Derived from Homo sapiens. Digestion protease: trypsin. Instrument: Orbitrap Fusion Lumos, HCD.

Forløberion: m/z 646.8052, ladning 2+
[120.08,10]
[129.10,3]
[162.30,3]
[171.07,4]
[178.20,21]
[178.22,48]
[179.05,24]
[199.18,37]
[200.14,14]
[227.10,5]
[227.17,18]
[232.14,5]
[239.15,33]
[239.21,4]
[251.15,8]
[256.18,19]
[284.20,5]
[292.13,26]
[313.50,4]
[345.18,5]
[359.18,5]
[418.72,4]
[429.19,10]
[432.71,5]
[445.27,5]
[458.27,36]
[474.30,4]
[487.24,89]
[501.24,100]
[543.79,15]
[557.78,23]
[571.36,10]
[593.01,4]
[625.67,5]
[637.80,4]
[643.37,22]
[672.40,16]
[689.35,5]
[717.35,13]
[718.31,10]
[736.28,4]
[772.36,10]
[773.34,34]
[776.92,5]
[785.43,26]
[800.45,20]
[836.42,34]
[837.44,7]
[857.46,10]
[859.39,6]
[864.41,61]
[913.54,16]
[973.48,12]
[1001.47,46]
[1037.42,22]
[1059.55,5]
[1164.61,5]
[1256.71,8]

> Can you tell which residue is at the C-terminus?
C, that is, cysteine.

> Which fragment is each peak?
- 179.05: y1 +C(+57.02)
- 292.13: y2 +L
- 429.19: y3 +H
- 1037.42: y8
- 256.18: b2 +VR
- 717.35: b6
- 359.18: b6(2+)
- 864.41: b7 +F
- 432.71: b7(2+)
- 1001.47: b8 +H
- 501.24: b8(2+)
- 557.78: b9(2+) +L
- 239.15: b2-17
- 689.35: a6
- 836.42: a7
- 973.48: a8
- 637.80: prec-18(2+)
- 120.08: imm F

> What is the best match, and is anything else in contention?
VRPGFC(+57.02)FHLC(+57.02) [98%]

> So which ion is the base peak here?
That's b8(2+) at m/z 501.24, in other words the first 8 residues (VRPGFCFH), charge 2+.

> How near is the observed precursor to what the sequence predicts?
Calc. m/z 646.8050, error +0.3 ppm.

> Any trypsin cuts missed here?
None.